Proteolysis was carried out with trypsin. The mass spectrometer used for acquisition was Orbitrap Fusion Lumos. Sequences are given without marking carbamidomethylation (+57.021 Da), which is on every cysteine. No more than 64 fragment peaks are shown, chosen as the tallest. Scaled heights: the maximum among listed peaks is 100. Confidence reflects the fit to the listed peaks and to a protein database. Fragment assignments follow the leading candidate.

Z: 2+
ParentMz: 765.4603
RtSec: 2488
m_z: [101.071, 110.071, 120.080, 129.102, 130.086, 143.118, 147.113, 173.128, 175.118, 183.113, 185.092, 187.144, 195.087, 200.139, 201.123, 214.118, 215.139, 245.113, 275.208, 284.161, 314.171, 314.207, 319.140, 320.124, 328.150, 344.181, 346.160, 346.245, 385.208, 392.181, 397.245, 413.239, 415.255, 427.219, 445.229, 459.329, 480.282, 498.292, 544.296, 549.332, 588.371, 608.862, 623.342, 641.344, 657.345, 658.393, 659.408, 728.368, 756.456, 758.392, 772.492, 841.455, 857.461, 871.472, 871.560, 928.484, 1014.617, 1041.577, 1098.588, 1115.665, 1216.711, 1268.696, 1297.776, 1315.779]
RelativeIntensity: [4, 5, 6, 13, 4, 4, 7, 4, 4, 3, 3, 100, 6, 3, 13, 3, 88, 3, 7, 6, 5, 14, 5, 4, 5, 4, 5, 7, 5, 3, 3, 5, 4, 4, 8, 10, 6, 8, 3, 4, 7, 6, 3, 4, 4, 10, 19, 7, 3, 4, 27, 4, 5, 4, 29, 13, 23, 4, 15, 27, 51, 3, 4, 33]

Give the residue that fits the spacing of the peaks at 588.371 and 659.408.
Subtraction gives 71.037, which matches the residue mass of alanine (A) (71.037).

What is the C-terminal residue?
Lysine, symbol K.

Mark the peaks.
- y1-H2O, 129.102
- y1-NH3, 130.086
- y1, 147.113
- internal VT-CO, 173.128
- internal VT-H2O, 183.113
- a2, 187.144
- internal AK, 200.139
- internal VT, 201.123
- b2, 215.139
- internal TE(+14.02), 245.113
- y2, 275.208
- internal IAE, 314.171
- b3, 314.207
- internal TTE(+14.02)-H2O, 328.150
- internal TE(+14.02)V, 344.181
- internal TTE(+14.02), 346.160
- y3, 346.245
- internal AEIA, 385.208
- b4-H2O, 397.245
- internal VIAE, 413.239
- b4, 415.255
- internal VTTE(+14.02), 445.229
- y4, 459.329
- b5-H2O, 498.292
- y10-H2O++, 549.332
- y5, 588.371
- y11++, 608.862
- b6-H2O, 641.344
- y12++, 658.393
- y6, 659.408
- parent-H2O++, 756.456
- y7, 772.492
- y8, 871.560
- y9, 1014.617
- y10, 1115.665
- y11, 1216.711
- y12-H2O, 1297.776
- y12, 1315.779

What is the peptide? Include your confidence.
TIVTTE(+14.02)VIAEIAKK
Assignment confidence: strong

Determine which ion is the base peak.
That's a2 at m/z 187.144, in other words the first 2 residues (TI), charge 1+, minus CO.

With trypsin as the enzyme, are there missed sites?
It contains 1, located after K13.

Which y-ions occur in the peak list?
y1, y2, y3, y4, y5, y6, y7, y8, y9, y10, y11 and y12.